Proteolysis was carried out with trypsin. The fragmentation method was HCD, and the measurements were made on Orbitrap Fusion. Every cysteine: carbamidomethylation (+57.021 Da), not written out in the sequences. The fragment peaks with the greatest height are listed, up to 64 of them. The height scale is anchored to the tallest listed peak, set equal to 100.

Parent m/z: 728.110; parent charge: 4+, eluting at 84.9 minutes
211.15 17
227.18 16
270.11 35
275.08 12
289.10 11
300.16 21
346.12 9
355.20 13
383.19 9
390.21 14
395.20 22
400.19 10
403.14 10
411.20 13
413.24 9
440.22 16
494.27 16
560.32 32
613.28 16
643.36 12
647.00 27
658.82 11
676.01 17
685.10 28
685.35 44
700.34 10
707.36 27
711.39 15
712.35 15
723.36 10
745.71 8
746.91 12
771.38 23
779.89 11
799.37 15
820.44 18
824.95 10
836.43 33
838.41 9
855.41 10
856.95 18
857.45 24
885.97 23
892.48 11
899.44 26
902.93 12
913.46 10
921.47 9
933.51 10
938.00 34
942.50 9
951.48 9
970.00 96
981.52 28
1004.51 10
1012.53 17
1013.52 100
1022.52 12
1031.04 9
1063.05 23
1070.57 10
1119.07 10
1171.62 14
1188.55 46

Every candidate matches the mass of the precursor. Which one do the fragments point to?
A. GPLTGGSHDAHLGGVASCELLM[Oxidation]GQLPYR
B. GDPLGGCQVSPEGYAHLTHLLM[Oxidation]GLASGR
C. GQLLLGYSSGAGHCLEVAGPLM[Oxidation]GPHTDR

The answer is B, GDPLGGCQVSPEGYAHLTHLLM[Oxidation]GLASGR. The matched b and y ions number 3 for A, 18 for B and 1 for C.

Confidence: 99%
Marked peaks: internal-PL 211.15; internal-LL 227.18; b3 270.11; internal-GGC 275.08; internal-CQ 289.10; internal-GCQ 346.12; a4 355.20; b4 383.19; y4 390.21; internal-GGCQ 403.14; b5 440.22; y6 560.32; internal-PLGGCQ 613.28; y7-CH4SO 643.36; y18^3 647.00; y19^3 676.01; y26^4 685.10; y26^4 iso1 685.35; y7 707.36; y13^2 711.39; y14^2 746.91; y8 820.44; y16-CH4SO^2 824.95; y16^2 856.95; y16^2 iso1 857.45; y17^2 921.47; y9 933.51; y18-CH4SO^2 938.00; y18^2 970.00; y19-CH4SO^2 981.52; y19-H2O^2 1004.51; y19^2 1013.52; y20^2 1063.05; y10 1070.57